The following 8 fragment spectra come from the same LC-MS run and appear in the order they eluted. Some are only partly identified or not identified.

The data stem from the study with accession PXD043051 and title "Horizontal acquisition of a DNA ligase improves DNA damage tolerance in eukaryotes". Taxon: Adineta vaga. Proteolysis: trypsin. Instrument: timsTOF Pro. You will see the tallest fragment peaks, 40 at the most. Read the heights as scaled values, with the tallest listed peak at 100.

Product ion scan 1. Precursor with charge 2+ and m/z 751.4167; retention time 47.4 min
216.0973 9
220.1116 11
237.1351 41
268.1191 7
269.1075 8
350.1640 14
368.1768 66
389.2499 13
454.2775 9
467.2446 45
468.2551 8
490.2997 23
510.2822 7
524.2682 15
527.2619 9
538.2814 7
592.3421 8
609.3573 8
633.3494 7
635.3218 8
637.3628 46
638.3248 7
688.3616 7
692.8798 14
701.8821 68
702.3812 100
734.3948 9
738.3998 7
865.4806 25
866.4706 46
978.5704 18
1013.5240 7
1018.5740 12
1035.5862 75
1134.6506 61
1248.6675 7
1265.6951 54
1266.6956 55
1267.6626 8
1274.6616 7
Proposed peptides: {"VHMVGIDIFTGK[Carbamidomethyl]K": "65%", "VHMVGIDIFTGKK[Carbamidomethyl]": "5%"}
Measured neutral mass: 1500.819 Da
Peaks accounted for (top candidate): 237.1351 b2; 269.1075 HM internal; 350.1640 b3-H2O; 368.1768 b3; 389.2499 y3; 467.2446 b4; 490.2997 y4; 524.2682 b5; 633.3494 y11++; 637.3628 y5; 692.8798 y12-H2O++; 701.8821 y12++; 702.3812 y12++ M+1; 865.4806 y7; 978.5704 y8; 1035.5862 y9; 1134.6506 y10; 1248.6675 y11-NH3; 1265.6951 y11; 1266.6956 y11 M+1

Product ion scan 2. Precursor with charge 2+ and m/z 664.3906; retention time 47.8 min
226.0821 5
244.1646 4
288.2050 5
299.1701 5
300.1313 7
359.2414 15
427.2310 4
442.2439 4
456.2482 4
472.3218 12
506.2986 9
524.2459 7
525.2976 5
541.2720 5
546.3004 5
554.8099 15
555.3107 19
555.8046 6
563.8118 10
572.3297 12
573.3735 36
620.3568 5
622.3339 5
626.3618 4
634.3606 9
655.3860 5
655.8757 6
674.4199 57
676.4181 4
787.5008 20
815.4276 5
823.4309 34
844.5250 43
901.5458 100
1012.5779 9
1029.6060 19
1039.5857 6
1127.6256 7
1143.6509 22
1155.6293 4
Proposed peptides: unknown
Measured neutral mass: 1326.767 Da

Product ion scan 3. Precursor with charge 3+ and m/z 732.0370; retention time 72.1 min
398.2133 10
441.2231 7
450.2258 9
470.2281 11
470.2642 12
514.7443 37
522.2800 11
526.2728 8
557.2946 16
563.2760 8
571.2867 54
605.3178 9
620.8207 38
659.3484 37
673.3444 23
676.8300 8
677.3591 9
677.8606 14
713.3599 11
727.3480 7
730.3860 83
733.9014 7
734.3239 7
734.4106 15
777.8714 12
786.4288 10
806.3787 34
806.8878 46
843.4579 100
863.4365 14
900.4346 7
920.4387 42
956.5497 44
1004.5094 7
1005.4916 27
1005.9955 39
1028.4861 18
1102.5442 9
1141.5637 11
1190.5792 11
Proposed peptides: {"AIGIDLGTTYSC[Carbamidomethyl]VGIFQH[Carbamidomethyl]GK": "55%", "AIGIDLGTTYSC[Carbamidomethyl]VGIFQHGK[Carbamidomethyl]": "20%"}
Measured neutral mass: 2193.089 Da
Peaks accounted for (top candidate): 398.2133 y3; 470.2642 b5; 526.2728 y4; 673.3444 y5; 676.8300 y11++; 727.3480 y12++; 777.8714 y13++; 786.4288 y6; 806.3787 y14++; 806.8878 y14++ M+1; 843.4579 y7; 920.4387 y16++; 1005.4916 y18++; 1005.9955 y18++ M+1; 1102.5442 y9

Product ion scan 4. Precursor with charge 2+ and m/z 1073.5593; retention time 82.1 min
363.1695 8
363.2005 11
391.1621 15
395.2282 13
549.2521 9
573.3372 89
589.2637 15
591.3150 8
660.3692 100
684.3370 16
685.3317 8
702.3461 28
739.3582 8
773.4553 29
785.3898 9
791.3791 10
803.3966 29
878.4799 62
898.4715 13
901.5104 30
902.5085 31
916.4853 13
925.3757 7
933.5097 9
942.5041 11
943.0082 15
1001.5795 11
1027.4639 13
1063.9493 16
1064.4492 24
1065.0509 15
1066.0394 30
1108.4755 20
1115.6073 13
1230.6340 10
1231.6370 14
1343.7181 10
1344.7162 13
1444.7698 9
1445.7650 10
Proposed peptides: no confident match
Measured neutral mass: 2145.104 Da

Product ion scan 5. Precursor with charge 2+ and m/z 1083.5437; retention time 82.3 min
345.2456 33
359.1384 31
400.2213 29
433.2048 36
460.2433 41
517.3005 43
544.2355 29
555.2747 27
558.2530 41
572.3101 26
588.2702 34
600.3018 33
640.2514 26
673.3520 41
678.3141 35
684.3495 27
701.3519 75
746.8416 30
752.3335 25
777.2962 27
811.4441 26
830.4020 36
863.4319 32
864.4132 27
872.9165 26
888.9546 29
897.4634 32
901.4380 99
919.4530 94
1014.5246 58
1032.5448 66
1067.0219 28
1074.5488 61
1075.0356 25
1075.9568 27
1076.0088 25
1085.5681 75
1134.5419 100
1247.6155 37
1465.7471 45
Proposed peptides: no confident match
Measured neutral mass: 2165.073 Da

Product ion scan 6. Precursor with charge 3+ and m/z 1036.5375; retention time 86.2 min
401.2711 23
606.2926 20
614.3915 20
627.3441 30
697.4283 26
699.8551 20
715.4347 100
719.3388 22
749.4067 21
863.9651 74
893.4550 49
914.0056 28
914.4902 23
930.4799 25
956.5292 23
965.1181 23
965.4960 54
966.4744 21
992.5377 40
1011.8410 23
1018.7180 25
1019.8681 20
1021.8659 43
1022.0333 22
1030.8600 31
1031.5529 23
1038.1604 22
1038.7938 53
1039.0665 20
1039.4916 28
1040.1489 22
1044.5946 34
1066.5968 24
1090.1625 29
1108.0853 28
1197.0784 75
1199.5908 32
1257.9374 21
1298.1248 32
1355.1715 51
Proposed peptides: {"TLK[Carbamidomethyl]LTTPTYGDLNHLVSATMSGVTTC[Carbamidomethyl]LR": "25%", "[Carbamidomethyl]-TLKLTTPTYGDLNHLVSATMSGVTTC[Carbamidomethyl]LR": "15%"}
Measured neutral mass: 3106.591 Da
Peaks accounted for (top candidate): 614.3915 b5; 697.4283 b6-H2O; 715.4347 b6; 749.4067 y6; 893.4550 y8; 930.4799 y17++; 956.5292 b17++; 1030.8600 parent-NH3+++; 1108.0853 b20++; 1197.0784 y22++; 1298.1248 y24++

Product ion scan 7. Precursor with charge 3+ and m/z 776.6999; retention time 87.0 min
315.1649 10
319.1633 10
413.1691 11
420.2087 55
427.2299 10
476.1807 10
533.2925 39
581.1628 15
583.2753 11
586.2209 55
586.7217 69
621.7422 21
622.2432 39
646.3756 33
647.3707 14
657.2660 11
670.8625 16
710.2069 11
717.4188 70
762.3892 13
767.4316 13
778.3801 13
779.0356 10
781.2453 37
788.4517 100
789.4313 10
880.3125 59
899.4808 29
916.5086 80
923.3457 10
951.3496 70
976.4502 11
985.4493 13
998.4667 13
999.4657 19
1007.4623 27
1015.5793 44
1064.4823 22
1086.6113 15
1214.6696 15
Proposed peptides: {"SINPDEAVAYGASVQAAILTGDK and a calcium ion in place of two protons (+37.947 Da), position not fixed by the fragments": "40%"}
Measured neutral mass: 2327.078 Da
Peaks accounted for: 315.1649 b3; 319.1633 y3; 420.2087 y4; 533.2925 y5; 646.3756 y6; 717.4188 y7; 788.4517 y8; 899.4808 y9-NH3; 916.5086 y9; 998.4667 y20-H2O++; 1007.4623 y20++; 1015.5793 y10

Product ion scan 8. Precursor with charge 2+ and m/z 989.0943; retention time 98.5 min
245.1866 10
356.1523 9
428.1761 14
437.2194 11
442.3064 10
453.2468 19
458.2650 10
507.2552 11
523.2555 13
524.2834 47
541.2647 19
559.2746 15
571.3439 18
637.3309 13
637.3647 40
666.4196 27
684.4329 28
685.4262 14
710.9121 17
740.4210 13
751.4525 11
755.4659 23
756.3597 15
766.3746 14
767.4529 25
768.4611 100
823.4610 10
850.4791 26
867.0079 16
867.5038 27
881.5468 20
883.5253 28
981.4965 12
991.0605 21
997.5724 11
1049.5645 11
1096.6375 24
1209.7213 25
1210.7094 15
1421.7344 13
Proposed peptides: {"LLSGVTIAQGGVLPNIQAIL": "90%"}
Elemental formula: C90H157N23O26
Precursor mass error: +3.6 ppm
Matched intensity: 52%
Measured neutral mass: 1976.174 Da
Stretches of unproven order: L1-T6, P14-A18
Peaks accounted for: 245.1866 y2; 453.2468 PNIQ internal; 524.2834 PNIQA internal; 571.3439 b6; 637.3647 PNIQAI internal; 666.4196 b7-H2O; 684.4329 b7; 755.4659 b8; 768.4611 y7; 881.5468 y8; 883.5253 b9; 997.5724 b11; 1096.6375 b12; 1209.7213 b13